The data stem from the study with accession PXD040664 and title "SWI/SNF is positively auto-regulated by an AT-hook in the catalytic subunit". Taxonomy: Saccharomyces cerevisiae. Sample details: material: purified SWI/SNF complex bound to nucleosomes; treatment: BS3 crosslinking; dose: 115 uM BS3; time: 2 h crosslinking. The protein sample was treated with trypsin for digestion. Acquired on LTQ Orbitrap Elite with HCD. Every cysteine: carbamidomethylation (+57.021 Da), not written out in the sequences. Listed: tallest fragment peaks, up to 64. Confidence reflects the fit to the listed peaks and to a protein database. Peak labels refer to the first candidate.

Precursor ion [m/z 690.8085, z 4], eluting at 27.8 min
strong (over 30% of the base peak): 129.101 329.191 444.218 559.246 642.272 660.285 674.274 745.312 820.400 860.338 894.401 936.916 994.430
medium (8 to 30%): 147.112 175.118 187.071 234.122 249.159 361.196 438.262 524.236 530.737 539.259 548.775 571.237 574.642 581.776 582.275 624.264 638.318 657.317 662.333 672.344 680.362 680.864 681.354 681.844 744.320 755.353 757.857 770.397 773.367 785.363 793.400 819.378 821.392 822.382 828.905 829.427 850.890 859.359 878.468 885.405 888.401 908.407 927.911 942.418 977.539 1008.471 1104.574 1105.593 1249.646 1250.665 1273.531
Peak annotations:
175.118 y1
329.191 y3
444.218 y4
559.246 y5
674.274 y6
745.312 y7
860.338 y8
1273.531 y12
757.857 y14 2+
822.382 y15 2+
850.890 y16 2+
908.407 y17 2+
936.916 y18 2+
994.430 y19 2+
660.285 b6
773.367 b7
888.401 b8
894.401 b17 2+
927.911 y18-H2O 2+
571.237 b5-H2O
642.272 b6-H2O
755.353 b7-H2O
885.405 b17-H2O 2+
187.071 int. GE
Match: EDKSEAIDGN[Deamidated]GEIKGENIDADN[Deamidated]DGPR, 98%
PTMs: deamidation on N10 and deamidation on N22
Elemental formula: C110H174N32O51
Precursor mass error: +1.6 ppm
Intensity explained: 54%
Bond coverage: 16 of 25
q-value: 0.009
From protein: Transcription regulatory protein SNF2 (SNF2, P22082)
Residues: 1392-1417
Protein's organism: Saccharomyces cerevisiae
Neutral mass: 2759.205 Da